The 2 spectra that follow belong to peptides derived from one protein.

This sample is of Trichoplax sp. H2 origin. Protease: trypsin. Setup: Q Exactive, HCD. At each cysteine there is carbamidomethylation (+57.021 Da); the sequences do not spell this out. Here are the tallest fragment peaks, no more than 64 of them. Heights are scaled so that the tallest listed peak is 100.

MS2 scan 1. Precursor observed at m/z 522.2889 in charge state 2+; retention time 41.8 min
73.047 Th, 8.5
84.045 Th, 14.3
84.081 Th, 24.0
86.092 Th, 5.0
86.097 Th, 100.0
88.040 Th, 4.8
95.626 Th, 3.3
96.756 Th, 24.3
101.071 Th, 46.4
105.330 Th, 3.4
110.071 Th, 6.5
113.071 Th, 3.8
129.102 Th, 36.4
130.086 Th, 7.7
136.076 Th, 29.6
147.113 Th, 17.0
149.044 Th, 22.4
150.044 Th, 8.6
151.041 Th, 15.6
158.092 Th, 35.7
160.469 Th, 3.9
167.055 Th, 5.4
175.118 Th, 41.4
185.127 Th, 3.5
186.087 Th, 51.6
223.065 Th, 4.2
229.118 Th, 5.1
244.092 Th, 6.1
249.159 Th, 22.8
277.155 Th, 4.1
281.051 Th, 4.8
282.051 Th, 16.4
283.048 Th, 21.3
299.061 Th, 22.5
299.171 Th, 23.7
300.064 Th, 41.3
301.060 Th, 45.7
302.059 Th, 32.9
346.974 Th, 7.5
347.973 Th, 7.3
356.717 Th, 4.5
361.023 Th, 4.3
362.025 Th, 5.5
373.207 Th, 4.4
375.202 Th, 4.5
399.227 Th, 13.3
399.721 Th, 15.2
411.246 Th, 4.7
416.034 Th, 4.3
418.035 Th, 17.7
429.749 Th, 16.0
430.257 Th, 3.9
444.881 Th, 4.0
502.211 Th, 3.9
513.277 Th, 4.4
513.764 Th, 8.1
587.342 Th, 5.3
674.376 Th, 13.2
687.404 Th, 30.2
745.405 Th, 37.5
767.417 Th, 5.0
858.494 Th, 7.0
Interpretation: NAIASFHKR
Est. probability: 95%
Other contenders: none in contention
Peak assignments:
* 86.097 = Imm-L/I
* 186.087 = b2
* 175.118 = y1
* 745.405 = y6
* 158.092 = a2
* 84.081 = Imm-K-NH3
* 299.171 = b3
* 429.749 = y7(2+)
* 674.376 = y5
* 858.494 = y7
* 110.071 = Imm-H
* 587.342 = y4
* 373.207 = y6(2+)
* 513.277 = parent-H2O(2+)

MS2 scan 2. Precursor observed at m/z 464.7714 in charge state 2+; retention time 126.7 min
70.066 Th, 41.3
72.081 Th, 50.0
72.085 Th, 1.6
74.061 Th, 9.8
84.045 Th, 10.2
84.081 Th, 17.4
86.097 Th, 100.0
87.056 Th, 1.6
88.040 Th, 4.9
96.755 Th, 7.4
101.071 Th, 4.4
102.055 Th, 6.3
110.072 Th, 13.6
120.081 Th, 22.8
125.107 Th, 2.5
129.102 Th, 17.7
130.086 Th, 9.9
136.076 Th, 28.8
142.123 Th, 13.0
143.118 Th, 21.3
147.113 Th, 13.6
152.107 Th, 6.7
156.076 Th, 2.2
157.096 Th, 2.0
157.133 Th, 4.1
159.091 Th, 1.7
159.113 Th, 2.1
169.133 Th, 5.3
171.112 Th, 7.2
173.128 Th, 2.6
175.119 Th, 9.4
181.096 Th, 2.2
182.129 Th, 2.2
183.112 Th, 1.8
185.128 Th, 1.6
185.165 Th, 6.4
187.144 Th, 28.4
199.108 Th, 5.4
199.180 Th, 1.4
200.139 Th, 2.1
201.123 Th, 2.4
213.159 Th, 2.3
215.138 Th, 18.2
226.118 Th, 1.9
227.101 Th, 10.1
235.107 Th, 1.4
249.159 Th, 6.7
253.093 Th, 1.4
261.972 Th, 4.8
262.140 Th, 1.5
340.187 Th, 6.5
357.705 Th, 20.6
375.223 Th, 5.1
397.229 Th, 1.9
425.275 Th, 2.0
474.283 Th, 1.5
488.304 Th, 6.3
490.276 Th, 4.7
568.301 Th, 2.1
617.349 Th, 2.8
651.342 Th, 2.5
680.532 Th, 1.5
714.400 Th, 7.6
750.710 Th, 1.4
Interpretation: LTPEILDK
Est. probability: 99%
Other contenders: none in contention
Peak assignments:
* 86.097 = Imm-L/I
* 70.066 = Imm-P
* 187.144 = a2
* 357.705 = y6(2+)
* 215.138 = b2
* 129.102 = y1-H2O
* 84.081 = Imm-K-NH3
* 147.113 = y1
* 84.045 = Imm-E-H2O
* 227.101 = int(PE)
* 130.086 = y1-NH3
* 74.061 = Imm-T
* 714.400 = y6
* 171.112 = int(TP-CO)
* 340.187 = int(PEI)
* 488.304 = y4
* 102.055 = Imm-E
* 199.108 = int(TP)
* 375.223 = y3
* 88.040 = Imm-D
* 617.349 = y5
* 181.096 = int(TP-H2O)
* 568.301 = int(PEILD)
* 262.140 = y2

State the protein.
Aminotransferase class I/classII large domain-containing protein (TRIADDRAFT_60600, B3S8N3, Trichoplax adhaerens).

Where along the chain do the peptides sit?
NAIASFHKR (45-53), LTPEILDK (119-126).

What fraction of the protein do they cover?
Out of 391 residues, 17; that is 4%.